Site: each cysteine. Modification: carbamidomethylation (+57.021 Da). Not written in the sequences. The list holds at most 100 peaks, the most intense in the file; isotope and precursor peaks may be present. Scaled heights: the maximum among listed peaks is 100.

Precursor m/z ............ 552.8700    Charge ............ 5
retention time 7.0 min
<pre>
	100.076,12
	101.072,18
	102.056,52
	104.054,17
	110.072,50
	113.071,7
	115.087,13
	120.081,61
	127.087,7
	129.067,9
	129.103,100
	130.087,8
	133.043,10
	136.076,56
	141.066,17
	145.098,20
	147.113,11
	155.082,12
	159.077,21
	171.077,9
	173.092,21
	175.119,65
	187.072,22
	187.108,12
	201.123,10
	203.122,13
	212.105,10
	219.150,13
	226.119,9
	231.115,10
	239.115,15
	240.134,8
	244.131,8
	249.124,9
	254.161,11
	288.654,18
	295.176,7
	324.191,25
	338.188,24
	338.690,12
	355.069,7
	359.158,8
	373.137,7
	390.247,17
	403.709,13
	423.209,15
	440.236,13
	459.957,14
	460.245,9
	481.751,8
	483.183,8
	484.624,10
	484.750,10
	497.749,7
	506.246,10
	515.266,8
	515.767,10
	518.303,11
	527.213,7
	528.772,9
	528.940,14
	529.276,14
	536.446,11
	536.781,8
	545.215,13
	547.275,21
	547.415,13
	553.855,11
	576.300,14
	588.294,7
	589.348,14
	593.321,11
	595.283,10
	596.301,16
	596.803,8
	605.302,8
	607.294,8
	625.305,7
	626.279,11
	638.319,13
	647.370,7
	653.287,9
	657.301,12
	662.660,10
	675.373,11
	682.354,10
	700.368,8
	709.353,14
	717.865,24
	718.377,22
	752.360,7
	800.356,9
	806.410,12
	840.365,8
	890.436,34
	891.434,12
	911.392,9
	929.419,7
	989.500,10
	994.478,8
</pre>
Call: PRHQGVMVGMGQKDSYVGDEAQSKR (very high)
PTMs: none
Chemical formula: C114H186N38O38S2
Monoisotopic mass: 2759.3232 Da
Precursor error: -3.5 ppm
Observed mass: 2759.314 Da
Stretches of unproven order: P1-R2, H3-G5, V8-G9, G11-Y16, G18-D19, S23-K24
Matched peaks: imm. Q at 101.072 | imm. E at 102.056 | imm. M at 104.054 | imm. H at 110.072 | imm. Y at 136.076 | y1 at 175.119 | b3-18^2 at 187.108 | y6^3 at 240.134 | b2 at 254.161 | b5^2 at 288.654 | y5^2 at 295.176 | b6^2 at 338.188 | b6^2+i at 338.690 | int(GDEA) at 373.137 | y3 at 390.247 | b7^2 at 403.709 | b9^2 at 481.751 | y4 at 518.303 | b10^2 at 547.275 | b5 at 576.300 | y5 at 589.348 | a6 at 647.370 | b6 at 675.373 | y6-18 at 700.368 | y6 at 718.377 | b14-18^2 at 752.360 | b7 at 806.410 | y8 at 890.436 | y8+i at 891.434 | y9 at 989.500

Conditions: The sample was sourced from Homo sapiens. Enzymatic digestion was performed using trypsin. Which fragmentation method? HCD.